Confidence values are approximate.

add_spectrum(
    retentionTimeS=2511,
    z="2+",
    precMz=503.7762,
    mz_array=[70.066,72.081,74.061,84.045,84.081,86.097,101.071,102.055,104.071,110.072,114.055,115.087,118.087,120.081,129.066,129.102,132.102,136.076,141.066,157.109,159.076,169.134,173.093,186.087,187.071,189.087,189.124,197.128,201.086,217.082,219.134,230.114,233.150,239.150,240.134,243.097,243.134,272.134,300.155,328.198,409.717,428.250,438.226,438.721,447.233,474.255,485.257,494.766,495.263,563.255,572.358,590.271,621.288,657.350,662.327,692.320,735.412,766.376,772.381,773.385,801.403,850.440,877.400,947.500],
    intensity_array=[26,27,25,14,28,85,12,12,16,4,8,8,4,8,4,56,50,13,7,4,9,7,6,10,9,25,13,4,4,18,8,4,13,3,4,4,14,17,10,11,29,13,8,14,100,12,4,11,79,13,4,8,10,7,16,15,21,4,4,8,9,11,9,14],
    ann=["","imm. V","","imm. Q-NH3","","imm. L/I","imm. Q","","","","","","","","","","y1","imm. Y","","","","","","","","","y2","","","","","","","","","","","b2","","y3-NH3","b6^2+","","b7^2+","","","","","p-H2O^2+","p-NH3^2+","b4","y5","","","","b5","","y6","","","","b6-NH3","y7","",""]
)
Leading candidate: RDYQVRGL - 0.99
Mods: none; Mass error: +2.3 ppm; Protein match: SWI/SNF-related matrix-associated actin-dependent regulator of chromatin subfamily A member 5 (SMARCA5, O60264); Protein positions: 181-188; Neutral mass: 1005.538 Da

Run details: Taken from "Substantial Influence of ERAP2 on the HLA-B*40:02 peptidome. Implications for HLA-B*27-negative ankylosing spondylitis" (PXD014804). Sample origin: Homo sapiens. Recorded for this sample: strain: HMy2.C1R transfected with HLA-B*40:02; material: B lymphoblastoid cells; extract: HLA class I-bound peptides (W6/32 immunoaffinity, acid elution). No protease digestion was performed before the peptides were measured. Spectra from Q Exactive, fragmentation method HCD.